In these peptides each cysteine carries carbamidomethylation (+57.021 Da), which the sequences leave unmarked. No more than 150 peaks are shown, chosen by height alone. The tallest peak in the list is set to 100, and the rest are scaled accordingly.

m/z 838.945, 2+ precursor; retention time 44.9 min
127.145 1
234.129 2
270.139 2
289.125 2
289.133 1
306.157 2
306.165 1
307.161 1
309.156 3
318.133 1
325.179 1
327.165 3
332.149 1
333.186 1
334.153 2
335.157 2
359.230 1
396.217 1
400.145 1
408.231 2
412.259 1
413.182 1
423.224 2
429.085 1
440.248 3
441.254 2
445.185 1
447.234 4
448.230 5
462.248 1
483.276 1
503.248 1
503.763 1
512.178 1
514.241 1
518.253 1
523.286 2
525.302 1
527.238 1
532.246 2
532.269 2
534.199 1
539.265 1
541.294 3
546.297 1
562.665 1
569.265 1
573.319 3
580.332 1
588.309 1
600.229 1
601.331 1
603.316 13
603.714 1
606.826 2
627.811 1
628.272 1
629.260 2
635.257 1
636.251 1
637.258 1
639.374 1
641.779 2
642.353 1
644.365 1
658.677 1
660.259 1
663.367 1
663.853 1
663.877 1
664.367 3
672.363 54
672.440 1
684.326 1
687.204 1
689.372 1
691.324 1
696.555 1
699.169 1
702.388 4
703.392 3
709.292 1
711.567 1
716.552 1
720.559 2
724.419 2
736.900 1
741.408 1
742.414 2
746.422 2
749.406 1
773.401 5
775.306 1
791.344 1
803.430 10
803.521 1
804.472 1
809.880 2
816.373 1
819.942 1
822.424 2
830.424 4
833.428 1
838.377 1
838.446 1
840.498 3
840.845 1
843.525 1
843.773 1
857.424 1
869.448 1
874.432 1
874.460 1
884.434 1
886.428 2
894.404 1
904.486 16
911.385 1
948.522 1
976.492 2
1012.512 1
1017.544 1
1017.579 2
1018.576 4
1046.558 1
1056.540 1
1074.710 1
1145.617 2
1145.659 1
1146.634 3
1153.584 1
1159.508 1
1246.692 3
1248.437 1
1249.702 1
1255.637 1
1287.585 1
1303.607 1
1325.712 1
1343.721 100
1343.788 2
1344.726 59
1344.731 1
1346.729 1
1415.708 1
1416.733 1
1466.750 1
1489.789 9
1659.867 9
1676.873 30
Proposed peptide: WFPTQLTTVGVNASR - 99%
Molecular formula: C76H117N21O22
Calculated mass: 1675.8682 Da
Matched intensity: 68%
Bond coverage: 12 of 14
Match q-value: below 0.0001
Source protein: Beta-barrel porin type 2 (CCNA_00162, A0A0H3C3X1)
Residues: 306-320
Species: Caulobacter vibrioides
Measured neutral mass: 1675.875 Da
Specificity: one end was not made by the enzyme
Fragment matches: 1343.721 y13, 1344.726 y13 13C, 672.363 y13²⁺, 1676.873 prec, 904.486 y9, 603.316 y6, 803.430 y8, 773.401 b6, 702.388 y7, 830.424 prec-NH3²⁺, 447.234 y4, 440.248 PTQL internal, 327.165 PTQ internal, 573.319 y11²⁺, 703.392 y7 13C, 1246.692 y12, 541.294 PTQLT internal, 309.156 PTQ-H2O internal, 1017.579 y10, 306.157 a2, 334.153 b2, 1145.617 y11, 532.246 b4, 333.186 y3, 663.367 y13-H2O²⁺, 874.432 b7, 1056.540 b9-H2O, 736.900 y14-H2O²⁺, 1415.708 b13, 546.297 y5, 514.241 b4-H2O, 857.424 b7-NH3, 663.853 y13-NH3²⁺, 1344.731 y13 13C, 1325.712 y13-H2O

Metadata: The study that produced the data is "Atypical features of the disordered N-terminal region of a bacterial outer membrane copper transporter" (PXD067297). organism=Caulobacter vibrioides NA1000. Sample details: strain: NA1000; medium: PYE. The sample was digested using trypsin. MS used: timsTOF Pro.